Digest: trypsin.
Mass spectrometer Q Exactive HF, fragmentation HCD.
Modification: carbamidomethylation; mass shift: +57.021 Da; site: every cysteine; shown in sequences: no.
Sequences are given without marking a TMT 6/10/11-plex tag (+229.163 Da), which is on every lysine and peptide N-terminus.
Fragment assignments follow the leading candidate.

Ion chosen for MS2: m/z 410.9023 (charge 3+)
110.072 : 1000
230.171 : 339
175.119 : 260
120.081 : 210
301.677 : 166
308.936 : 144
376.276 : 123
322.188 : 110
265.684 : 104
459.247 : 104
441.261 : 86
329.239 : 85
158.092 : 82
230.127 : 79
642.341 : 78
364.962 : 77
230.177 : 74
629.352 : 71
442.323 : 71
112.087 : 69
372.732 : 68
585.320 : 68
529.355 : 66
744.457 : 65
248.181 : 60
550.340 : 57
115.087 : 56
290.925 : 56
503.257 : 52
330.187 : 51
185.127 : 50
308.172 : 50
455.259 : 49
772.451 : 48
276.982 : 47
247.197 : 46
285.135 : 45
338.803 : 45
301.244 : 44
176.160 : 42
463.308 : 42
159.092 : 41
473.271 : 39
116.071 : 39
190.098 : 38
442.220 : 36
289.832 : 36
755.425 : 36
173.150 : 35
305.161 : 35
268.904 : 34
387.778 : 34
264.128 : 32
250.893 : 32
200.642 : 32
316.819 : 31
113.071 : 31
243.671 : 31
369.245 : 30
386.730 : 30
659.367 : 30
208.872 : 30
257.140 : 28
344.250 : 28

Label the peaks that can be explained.
175.119 -> y1; 322.188 -> y2; 459.247 -> y3; 230.127 -> y3++; 629.352 -> y5; 301.677 -> b3++; 659.367 -> b4; 330.187 -> b4++; 772.451 -> b5; 386.730 -> b5++; 455.259 -> b6++; 158.092 -> y1-NH3; 305.161 -> y2-NH3; 442.220 -> y3-NH3; 585.320 -> b3-NH3; 642.341 -> b4-NH3; 755.425 -> b5-NH3; 744.457 -> a5; 257.140 -> int(HF-CO); 285.135 -> int(HF); 308.172 -> int(GLH); 110.072 -> imm(H); 112.087 -> imm(R-NH3); 120.081 -> imm(F); 230.171 -> intact tag

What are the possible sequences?
1. RTDGLHFR - very high, 99%

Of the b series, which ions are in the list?
b3, b4, b5 and b6.